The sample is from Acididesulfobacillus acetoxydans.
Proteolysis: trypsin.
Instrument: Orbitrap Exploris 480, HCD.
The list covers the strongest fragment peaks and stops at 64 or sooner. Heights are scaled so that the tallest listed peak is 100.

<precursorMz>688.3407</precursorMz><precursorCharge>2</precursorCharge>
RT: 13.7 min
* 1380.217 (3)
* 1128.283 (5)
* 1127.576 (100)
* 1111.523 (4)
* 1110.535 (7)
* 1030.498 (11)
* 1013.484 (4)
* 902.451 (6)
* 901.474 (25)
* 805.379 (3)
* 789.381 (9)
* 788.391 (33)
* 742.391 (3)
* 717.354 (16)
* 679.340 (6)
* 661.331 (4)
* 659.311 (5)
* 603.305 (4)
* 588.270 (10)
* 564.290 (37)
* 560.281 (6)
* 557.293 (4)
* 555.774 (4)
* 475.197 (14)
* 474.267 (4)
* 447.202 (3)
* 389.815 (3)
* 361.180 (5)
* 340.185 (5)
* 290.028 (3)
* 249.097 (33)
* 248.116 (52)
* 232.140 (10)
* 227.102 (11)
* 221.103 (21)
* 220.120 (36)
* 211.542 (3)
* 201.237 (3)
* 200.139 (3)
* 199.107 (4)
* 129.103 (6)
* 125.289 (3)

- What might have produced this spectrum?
  (-17.03)-QHPEIANEIEGR
Confidence: 99%

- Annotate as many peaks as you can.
  internal PE-CO (199.107) | a2 (221.103) | internal PE (227.102) | y2 (232.140) | b2 (249.097) | internal PEI (340.185) | y3 (361.180) | y4 (474.267) | b4 (475.197) | y10-NH3 2+ (555.774) | a5 (560.281) | y10 2+ (564.290) | b5 (588.270) | y5 (603.305) | b6 (659.311) | precursor-H2O 2+ (679.340) | y6 (717.354) | y7 (788.391) | y8 (901.474) | y9-NH3 (1013.484) | y9 (1030.498) | y10-NH3 (1110.535) | y10 (1127.576)

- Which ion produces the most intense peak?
  Assignment for m/z 1127.576: y10, i.e. the last 10 residues (PEIANEIEGR), charge 1+.

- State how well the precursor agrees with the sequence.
  Theoretical m/z = 688.3337, thus error = +10.2 ppm.

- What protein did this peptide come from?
  Protein RecA (recA, A0A8S0WQA3), residues 312 to 323.